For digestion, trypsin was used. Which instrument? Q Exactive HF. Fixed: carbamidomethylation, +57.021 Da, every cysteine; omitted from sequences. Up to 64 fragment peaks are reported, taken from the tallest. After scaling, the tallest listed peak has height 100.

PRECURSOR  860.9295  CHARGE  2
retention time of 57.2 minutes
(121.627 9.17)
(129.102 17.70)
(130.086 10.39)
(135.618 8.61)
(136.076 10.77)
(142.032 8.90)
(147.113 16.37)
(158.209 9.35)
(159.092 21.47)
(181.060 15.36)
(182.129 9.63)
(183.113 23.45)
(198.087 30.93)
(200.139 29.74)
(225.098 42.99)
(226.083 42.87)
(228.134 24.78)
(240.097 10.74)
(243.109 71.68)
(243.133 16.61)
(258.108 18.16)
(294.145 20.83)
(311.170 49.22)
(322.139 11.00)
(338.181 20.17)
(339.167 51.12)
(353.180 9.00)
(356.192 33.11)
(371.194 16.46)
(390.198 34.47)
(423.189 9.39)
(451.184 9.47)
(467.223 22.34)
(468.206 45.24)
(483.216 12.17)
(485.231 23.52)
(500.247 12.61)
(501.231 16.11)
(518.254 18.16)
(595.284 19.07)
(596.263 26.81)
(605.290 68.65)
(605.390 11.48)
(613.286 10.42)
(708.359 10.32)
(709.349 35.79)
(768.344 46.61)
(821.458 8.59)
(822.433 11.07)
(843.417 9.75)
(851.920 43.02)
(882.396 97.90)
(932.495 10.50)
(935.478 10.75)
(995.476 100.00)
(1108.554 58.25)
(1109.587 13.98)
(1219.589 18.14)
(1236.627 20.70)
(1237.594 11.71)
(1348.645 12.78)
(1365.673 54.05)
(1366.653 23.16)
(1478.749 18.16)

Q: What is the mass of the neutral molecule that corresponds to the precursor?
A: In daltons, 1719.844, from (m/z − 1.00728) × 2.

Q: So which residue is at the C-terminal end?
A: Lysine (K).

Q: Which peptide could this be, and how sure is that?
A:
- QNIEQLLNYSQNEK (0.99)

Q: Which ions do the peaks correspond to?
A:
129.102 → y1-H2O
130.086 → y1-NH3
136.076 → immonium Y
147.113 → y1
200.139 → int. NI-CO
225.098 → b2-H2O
226.083 → b2-NH3
228.134 → int. NI
240.097 → int. EQ-H2O
243.109 → b2
243.133 → int. IE
258.108 → int. EQ
338.181 → b3-H2O
339.167 → b3-NH3
353.180 → int. IEQ-H2O
356.192 → b3
371.194 → int. IEQ
390.198 → y3
467.223 → b4-H2O
468.206 → b4-NH3
485.231 → b4
500.247 → y4-H2O
501.231 → y4-NH3
518.254 → y4
595.284 → b5-H2O
596.263 → b5-NH3
605.290 → y5
613.286 → b5
708.359 → b6-H2O
709.349 → b6-NH3
768.344 → y6
821.458 → b7-H2O
822.433 → b7-NH3
851.920 → prec-H2O(2+)
882.396 → y7
935.478 → b8-H2O
995.476 → y8
1108.554 → y9
1219.589 → y10-NH3
1236.627 → y10
1348.645 → y11-NH3
1365.673 → y11
1478.749 → y12